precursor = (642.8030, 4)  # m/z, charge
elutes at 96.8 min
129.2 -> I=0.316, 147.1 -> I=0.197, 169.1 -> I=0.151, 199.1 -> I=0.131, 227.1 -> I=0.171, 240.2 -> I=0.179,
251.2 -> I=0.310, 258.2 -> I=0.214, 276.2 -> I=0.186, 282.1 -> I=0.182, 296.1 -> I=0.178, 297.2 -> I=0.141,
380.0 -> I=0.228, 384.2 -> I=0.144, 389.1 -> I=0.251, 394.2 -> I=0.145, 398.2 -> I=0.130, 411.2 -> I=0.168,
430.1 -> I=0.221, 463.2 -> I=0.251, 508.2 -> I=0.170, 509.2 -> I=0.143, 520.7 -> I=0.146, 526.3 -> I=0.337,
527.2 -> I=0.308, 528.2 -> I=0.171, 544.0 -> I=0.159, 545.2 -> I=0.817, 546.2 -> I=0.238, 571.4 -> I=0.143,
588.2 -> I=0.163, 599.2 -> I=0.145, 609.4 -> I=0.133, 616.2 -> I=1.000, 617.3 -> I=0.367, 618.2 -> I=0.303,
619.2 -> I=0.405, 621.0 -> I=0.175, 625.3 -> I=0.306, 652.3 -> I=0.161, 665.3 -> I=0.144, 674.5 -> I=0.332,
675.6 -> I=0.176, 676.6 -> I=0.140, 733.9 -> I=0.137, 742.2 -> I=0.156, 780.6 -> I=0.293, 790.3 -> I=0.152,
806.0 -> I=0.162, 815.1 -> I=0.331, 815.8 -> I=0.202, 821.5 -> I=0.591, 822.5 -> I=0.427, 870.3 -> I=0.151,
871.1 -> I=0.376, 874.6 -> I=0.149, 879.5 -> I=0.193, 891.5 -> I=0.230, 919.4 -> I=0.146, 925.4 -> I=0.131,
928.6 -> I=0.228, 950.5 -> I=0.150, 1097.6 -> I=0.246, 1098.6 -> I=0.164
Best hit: KEGDDAPES(+79.97)PDIHFEPVVHLEK, probability 0.99
Modified residues: phosphorylation on S9; Calculated monoisotopic mass: 2567.1581 Da; Precursor error: +9.6 ppm; Cleavages seen: 15 of 21; Source protein: Ran-specific GTPase-activating protein 1 (YRB1, P41920); Protein positions: 52-73; Protein's organism: Saccharomyces cerevisiae
Peak labels:
y1	147.1
b2-H2O	240.2
b2	258.2
y2	276.2
y3	389.1
y7(2+)	411.2
b4	430.1
y4	526.3
b5	545.2
b5 M+1	546.2
a6	588.2
b6-NH3	599.2
b6	616.2
b6 M+1	617.3
y5	625.3
y11(2+)	674.5
y13(2+)	780.6
y14-H3PO4(2+)	815.1
y7	821.5
b15(2+)	874.6
y15-H3PO4(2+)	879.5
y15(2+)	928.6
y8	950.5
y9	1097.6
y9 M+1	1098.6

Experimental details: Source species: Saccharomyces cerevisiae. Proteolytic enzyme: trypsin. The instrument was Orbitrap Fusion Lumos. Low-resolution MS/MS; allow 0.5 m/z on fragment masses.